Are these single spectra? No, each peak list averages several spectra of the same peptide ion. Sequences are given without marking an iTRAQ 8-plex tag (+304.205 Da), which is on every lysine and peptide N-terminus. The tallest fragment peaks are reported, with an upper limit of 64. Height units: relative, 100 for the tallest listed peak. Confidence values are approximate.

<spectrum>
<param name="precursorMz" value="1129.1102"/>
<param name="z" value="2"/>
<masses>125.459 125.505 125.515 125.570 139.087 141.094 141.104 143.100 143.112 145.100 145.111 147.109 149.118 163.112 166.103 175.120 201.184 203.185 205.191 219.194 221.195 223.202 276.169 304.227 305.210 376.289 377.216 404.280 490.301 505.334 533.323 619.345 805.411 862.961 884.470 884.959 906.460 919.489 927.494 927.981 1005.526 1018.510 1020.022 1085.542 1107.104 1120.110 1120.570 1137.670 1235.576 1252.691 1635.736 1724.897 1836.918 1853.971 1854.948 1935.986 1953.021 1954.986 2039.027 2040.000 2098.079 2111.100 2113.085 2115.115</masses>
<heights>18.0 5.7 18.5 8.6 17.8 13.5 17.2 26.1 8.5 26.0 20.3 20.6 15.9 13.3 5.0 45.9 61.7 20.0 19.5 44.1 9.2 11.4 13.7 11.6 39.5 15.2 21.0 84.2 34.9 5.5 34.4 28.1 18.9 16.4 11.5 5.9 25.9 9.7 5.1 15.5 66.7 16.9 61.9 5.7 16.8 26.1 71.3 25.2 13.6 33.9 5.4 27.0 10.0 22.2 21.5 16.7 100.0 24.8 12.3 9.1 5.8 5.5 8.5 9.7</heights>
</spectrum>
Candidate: VEGKDDVTGEELTTR - 0.99
Formula: C81[13C]14H161N25[15N]2O35 | Share of listed intensity explained: 50% | Protein: Adenylate kinase (adk, P69441) | Protein positions: 142-156 | Taxon: Escherichia coli | Stretches of unproven order: G3-K4, G9-E10
Peak assignments: 175.120: y1; 276.169: y2; 305.210: whole tag; 376.289: a1; 377.216: y3; 404.280: b1; 490.301: y4; 505.334: a2; 533.323: b2; 619.345: y5; 805.411: y7; 862.961: y13^2; 884.470: b11^2; 884.959: b11^2 isotope; 906.460: y8; 927.494: y14^2; 1005.526: y9; 1120.110: precursor-H2O^2; 1120.570: y10; 1137.670: b5; 1235.576: y11; 1252.691: b6; 1724.897: y13; 1836.918: y14-NH3; 1853.971: y14; 1854.948: y14 isotope

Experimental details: This sample is of Escherichia coli origin. Fragmentation method: HCD.